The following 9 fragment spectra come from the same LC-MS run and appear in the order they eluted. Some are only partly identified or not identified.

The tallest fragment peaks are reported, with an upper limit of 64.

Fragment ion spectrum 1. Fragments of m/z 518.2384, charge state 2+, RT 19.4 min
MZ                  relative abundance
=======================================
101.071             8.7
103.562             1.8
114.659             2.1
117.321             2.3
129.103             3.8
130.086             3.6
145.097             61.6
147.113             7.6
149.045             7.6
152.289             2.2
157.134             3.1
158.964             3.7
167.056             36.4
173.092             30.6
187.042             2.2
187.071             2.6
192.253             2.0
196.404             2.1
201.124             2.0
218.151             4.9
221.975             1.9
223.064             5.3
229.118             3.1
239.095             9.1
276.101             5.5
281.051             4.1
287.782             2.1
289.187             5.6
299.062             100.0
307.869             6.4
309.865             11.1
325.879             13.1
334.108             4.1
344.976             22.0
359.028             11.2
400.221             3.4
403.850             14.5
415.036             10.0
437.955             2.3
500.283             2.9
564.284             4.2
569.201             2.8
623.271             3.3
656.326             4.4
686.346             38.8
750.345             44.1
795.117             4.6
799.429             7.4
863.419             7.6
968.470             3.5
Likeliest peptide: IDEEMEAAK
Estimated probability: 0.55
Runners-up: something else (0.45)
Assignments:
- 147.113: y1+
- 289.187: y3+
- 218.151: y2+
- 129.103: y1-H2O+
- 130.086: y1-NH3+
- 400.221: y4-H2O+
- 229.118: b2+
- 201.124: a2+

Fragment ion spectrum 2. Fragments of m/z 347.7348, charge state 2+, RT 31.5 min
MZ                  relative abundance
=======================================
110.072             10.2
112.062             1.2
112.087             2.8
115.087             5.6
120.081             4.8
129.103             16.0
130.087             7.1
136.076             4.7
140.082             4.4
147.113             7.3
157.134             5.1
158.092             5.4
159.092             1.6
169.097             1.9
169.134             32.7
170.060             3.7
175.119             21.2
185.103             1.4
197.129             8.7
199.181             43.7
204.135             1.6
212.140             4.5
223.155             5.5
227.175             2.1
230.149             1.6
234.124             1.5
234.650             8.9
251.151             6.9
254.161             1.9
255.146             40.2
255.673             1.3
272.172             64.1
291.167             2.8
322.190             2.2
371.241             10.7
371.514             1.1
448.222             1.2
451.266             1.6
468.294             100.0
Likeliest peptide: no peptide assigned

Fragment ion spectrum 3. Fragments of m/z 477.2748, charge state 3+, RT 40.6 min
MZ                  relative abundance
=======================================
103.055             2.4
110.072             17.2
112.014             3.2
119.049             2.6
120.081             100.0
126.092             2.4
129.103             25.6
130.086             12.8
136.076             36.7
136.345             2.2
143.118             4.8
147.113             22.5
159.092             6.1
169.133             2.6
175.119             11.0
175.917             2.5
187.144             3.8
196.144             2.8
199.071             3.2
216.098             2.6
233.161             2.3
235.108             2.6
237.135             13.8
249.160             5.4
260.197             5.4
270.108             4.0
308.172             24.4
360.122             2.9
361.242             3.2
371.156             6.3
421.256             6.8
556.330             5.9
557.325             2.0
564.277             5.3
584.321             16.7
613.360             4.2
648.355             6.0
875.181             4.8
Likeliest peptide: VHAIYVVDTATIK
Estimated probability: 0.99
Modified residues: none
Precursor mass error: +3.4 ppm
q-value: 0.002
Assignments:
- 136.076: immonium Y
- 129.103: y1-H2O+
- 308.172: b3+
- 147.113: y1+
- 110.072: immonium H
- 584.321: b5+
- 237.135: b2+
- 130.086: y1-NH3+
- 421.256: b4+
- 648.355: y6+
- 260.197: y2+
- 361.242: y3+

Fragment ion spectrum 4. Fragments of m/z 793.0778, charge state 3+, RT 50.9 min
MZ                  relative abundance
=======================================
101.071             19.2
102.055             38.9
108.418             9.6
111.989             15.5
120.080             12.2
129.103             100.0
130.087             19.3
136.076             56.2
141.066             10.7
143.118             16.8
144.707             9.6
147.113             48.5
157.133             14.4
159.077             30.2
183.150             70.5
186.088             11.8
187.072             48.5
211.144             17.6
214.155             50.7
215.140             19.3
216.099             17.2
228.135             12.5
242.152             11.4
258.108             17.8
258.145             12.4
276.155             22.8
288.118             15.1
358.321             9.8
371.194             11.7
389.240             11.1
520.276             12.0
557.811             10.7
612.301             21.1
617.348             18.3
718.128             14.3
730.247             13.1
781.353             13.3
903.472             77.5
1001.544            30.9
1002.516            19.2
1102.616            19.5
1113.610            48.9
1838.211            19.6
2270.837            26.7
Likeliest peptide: YKIDASLGETGEPLTNADIIEK
Estimated probability: 0.90
Modified residues: none
Precursor mass error: +2.3 ppm
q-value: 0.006
Assignments:
- 129.103: y1-H2O+
- 903.472: y8+
- 136.076: immonium Y
- 1113.610: y10+
- 147.113: y1+
- 102.055: immonium E
- 276.155: y2+
- 612.301: PLTNAD internal
- 130.087: y1-NH3+
- 617.348: y5+
- 288.118: GET internal
- 258.145: y2-H2O+
- 520.276: b4+
- 389.240: y3+

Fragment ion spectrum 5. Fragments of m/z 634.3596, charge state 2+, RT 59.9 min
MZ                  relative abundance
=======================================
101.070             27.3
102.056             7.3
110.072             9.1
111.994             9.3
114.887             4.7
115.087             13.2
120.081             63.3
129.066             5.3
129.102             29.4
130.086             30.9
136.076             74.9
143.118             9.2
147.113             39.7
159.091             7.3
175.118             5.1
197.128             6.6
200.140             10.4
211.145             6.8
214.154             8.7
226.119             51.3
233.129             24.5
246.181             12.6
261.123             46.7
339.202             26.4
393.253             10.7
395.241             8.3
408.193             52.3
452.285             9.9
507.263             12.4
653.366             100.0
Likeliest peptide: YPQLIPYFVK
Estimated probability: 0.85
Runners-up: something else (0.15)
Modified residues: none
Precursor mass error: +2.7 ppm
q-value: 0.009
Assignments:
- 653.366: y5+
- 136.076: immonium Y
- 120.081: immonium F
- 408.193: PYF internal
- 226.119: PQ internal
- 261.123: b2+
- 147.113: y1+
- 130.086: y1-NH3+
- 129.102: y1-H2O+
- 101.070: immonium Q
- 339.202: PQL internal
- 233.129: a2+
- 246.181: y2+
- 507.263: PYFV internal
- 393.253: y3+
- 452.285: PQLI internal
- 211.145: IP internal

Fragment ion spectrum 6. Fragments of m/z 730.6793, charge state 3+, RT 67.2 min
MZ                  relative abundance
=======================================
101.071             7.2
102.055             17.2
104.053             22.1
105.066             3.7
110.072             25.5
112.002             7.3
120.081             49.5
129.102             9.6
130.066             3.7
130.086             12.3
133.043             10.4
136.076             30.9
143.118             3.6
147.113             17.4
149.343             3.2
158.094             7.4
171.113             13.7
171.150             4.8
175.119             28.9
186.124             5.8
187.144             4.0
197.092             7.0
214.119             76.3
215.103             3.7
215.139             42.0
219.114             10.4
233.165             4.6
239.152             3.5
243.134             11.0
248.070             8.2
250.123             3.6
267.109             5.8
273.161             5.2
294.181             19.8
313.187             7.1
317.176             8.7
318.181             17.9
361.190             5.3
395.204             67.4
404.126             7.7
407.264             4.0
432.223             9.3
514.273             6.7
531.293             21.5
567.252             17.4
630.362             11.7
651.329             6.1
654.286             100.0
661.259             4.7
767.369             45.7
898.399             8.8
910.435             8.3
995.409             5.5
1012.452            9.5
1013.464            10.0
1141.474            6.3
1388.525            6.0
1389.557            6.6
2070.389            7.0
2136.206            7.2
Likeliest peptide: LEQGWVHEMSDNLDEIFK
Estimated probability: 0.85
Runners-up: something else (0.15)
Modified residues: none
Precursor mass error: +2.8 ppm
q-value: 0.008
Assignments:
- 120.081: immonium F
- 215.139: a2+
- 110.072: immonium H
- 104.053: immonium M
- 294.181: y2+
- 147.113: y1+
- 102.055: immonium E
- 130.086: y1-NH3+
- 243.134: b2+
- 129.102: y1-H2O+
- 101.071: immonium Q
- 651.329: y5+
- 407.264: y3+
Looks chimeric with: VNVFAVVASC(+57.02)ENMISGDGYR, 3+, precursor 730.01. Ions: y1+ 175.119, b2+ 214.119, b3+ 313.187, y3+ 395.204, b5+ 531.293, y5+ 567.252, b6+ 630.362, y6+ 654.286, y7+ 767.369, y9+ 1012.452

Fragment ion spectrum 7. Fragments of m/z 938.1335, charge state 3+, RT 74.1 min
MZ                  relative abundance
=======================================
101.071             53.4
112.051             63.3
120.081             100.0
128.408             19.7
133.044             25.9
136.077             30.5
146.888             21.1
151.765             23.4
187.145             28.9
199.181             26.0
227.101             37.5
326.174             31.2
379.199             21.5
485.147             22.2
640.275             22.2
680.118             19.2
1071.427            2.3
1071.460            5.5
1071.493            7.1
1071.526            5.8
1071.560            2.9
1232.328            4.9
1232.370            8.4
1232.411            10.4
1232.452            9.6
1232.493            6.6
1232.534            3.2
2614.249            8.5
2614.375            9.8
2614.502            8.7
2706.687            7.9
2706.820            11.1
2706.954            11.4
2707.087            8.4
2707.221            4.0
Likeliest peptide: unidentified

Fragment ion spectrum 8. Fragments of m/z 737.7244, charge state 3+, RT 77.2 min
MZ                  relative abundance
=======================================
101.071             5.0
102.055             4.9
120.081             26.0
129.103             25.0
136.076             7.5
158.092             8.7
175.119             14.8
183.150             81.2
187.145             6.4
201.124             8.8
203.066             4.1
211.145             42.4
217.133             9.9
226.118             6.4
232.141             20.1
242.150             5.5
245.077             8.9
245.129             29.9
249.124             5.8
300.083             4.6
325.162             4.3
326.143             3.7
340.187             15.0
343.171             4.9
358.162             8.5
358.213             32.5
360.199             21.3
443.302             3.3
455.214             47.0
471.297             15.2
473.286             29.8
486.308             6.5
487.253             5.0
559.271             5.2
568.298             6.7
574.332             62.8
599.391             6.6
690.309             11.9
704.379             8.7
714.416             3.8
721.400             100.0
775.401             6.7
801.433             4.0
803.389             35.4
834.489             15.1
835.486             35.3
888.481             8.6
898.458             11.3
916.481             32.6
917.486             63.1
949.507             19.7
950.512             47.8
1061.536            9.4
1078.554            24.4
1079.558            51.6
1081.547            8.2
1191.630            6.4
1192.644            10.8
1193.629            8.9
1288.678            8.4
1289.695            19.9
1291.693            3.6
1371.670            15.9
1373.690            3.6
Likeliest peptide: unknown

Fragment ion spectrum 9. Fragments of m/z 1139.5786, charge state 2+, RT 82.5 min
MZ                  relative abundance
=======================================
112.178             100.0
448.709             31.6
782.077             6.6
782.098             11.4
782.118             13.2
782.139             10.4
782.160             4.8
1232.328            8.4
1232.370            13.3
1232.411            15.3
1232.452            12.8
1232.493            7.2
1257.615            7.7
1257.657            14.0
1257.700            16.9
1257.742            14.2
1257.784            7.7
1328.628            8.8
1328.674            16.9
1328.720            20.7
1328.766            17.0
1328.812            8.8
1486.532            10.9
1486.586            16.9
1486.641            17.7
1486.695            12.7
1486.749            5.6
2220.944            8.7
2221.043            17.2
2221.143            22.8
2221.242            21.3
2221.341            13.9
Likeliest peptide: no confident match

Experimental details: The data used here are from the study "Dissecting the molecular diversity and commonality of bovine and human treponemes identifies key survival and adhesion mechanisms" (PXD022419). The digesting enzyme was trypsin. Spectra were acquired on Q Exactive.